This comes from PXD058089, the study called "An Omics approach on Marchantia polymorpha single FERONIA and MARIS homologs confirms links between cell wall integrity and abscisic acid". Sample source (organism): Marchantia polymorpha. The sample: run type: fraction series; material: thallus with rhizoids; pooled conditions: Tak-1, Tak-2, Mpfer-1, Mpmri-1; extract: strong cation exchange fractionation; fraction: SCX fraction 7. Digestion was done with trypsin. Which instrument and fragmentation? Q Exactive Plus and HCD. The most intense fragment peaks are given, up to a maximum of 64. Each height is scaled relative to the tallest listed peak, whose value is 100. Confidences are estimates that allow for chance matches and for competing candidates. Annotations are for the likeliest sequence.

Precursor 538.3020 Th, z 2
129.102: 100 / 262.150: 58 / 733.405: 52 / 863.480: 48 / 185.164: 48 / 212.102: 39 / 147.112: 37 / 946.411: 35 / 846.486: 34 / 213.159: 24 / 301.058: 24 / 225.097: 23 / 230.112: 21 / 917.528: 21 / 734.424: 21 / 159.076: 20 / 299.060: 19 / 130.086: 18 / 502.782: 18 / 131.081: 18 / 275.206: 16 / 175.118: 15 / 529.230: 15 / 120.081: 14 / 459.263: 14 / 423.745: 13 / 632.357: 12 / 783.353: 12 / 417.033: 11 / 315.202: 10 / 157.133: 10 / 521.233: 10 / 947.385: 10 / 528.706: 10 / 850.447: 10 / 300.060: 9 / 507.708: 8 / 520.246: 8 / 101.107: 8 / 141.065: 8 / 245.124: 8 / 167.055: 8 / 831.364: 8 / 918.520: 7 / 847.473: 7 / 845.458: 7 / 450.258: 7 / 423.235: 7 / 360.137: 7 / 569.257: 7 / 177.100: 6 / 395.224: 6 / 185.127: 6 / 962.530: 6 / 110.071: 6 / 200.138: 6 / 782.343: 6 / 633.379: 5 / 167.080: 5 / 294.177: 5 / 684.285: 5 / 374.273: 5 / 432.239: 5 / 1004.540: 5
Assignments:
ion	m/z
y1 +K	147.112
y2 +K	275.206
y3 +V	374.273
y5 +EE	632.357
y6 +T	733.405
y7 +L	846.486
y7^2	423.745
y8 +A	917.528
y8^2	459.263
y9^2 +S	502.782
b2 +AS	159.076
b3 +A	230.112
y1-H2O	129.102
y1-NH3	130.086
y8-H2O^2	450.258
b2-H2O	141.065
b3-H2O	212.102
a2	131.081
TEE internal	360.137
K immonium	101.107
Peptide matches: {"ASALTEEVKK": 0.99}
Formula: C46H82N12O17 | Theoretical neutral mass: 1074.5921 Da | Bond coverage: 8 of 9 | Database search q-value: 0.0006 | Protein: 5-oxoprolinase (AXG93_4666s1210, A0A176W262) | Protein positions: 562-571 | Observed mass: 1074.589 Da | Residues whose order the peaks leave open: none